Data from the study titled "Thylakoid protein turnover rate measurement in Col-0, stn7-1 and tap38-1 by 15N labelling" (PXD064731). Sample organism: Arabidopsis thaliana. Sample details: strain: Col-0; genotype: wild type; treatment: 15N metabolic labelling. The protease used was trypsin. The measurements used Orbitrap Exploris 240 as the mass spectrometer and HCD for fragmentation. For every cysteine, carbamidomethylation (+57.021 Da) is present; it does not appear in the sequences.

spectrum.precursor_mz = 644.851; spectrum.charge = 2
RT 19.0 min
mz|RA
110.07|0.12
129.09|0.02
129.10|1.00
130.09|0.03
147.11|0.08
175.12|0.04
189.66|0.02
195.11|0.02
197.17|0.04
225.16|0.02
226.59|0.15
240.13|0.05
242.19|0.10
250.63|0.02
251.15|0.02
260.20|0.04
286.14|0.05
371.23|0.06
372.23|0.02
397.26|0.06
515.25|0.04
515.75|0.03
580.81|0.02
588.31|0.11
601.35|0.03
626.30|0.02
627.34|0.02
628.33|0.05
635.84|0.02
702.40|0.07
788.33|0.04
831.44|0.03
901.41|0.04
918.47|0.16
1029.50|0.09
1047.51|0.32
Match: LKESETGFHLK
Probability correct: 99%
Could also be: nothing close
Molecular formula: C58H93N15O18; Theoretical neutral mass: 1287.6823 Da; Cleavages seen: 9 of 10; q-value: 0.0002; Neutral mass: 1287.687 Da; Order taken from the database: G7-F8
Labelled peaks: 110.07 [imm(H)]; 129.10 [y1-18]; 130.09 [y1-17]; 147.11 [y1]; 225.16 [b2-17]; 242.19 [b2]; 251.15 [int(HL)]; 260.20 [y2]; 371.23 [b3]; 397.26 [y3]; 515.25 [b9(2+)]; 515.75 [y9-17(2+)]; 588.31 [y10(2+)]; 601.35 [y5]; 635.84 [precursor-18(2+)]; 702.40 [y6]; 831.44 [y7]; 918.47 [y8]; 1029.50 [b9]; 1047.51 [y9]